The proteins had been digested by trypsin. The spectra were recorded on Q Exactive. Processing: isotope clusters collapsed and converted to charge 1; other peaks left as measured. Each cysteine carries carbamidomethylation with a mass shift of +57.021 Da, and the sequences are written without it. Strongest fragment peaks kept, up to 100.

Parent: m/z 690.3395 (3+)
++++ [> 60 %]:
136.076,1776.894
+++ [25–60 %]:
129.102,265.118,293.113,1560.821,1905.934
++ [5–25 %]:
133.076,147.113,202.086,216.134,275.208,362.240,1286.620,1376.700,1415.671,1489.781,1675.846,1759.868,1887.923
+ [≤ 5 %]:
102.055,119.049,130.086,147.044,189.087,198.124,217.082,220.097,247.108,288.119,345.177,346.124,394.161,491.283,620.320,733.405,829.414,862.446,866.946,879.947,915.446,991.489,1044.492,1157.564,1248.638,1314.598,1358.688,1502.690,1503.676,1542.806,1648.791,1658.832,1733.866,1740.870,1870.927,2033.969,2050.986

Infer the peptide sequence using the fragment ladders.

The uncharged mass of the precursor at m/z 690.3395 (3+) is 2067.997 Da.

y series, read from the C-terminus, starting from water plus a proton (19.018):
y1 147.113: +128.095 = K
y2 275.208: +128.095 = K
y3 362.240: +87.032 = S
y4 491.283: +129.043 = E
y5 620.320: +129.037 = E
y6 733.405: +113.085 = L/I
y7 862.446: +129.041 = E
y8 991.489: +129.043 = E
y10 1248.638: +257.149 = a gap that could be E + K, or R + T
y11 1376.700: +128.062 = Q
y12 1489.781: +113.081 = L/I
y13 1560.821: +71.040 = A
y14 1675.846: +115.025 = D
y15 1776.894: +101.048 = T
y16 1905.934: +129.040 = E
Beyond the last y ion, up to the whole peptide (MH+): 163.07 = Y

Reading the b ions from the N-terminus, with a proton (1.007) as the start:
b2 293.113: +292.106 = a gap that could be E + Y
b3 394.161: +101.048 = T

From these steps alone: YETDALQ[257.149]EELEESKK. Mass does not tell L from I, so L stands for either.

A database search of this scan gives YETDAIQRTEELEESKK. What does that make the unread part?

257.149 Da is RT, whose residues add up to 257.149.
Total: 2067.996 Da calculated, 2067.997 Da from the precursor.

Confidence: 0.99
Peak identities: 147.113 [y1], 275.208 [y2], 362.240 [y3], 491.283 [y4], 620.320 [y5], 733.405 [y6], 862.446 [y7], 991.489 [y8], 1248.638 [y10], 1376.700 [y11], 1489.781 [y12], 1560.821 [y13], 1675.846 [y14], 1776.894 [y15], 1905.934 [y16], 293.113 [b2], 394.161 [b3], 129.102 [y1-H2O], 130.086 [y1-NH3], 1358.688 [y11-H2O], 1542.806 [y13-H2O], 1658.832 [y14-NH3], 829.414 [y14-H2O^2], 1759.868 [y15-NH3], 879.947 [y15-H2O^2], 1887.923 [y16-H2O], 265.118 [a2], 189.087 [int TD-CO], 198.124 [int SK-H2O], 216.134 [int SK], 217.082 [int TD], 288.119 [int TDA], 345.177 [int ESK], 346.124 [int ETD], 102.055 [imm. E], 136.076 [imm. Y]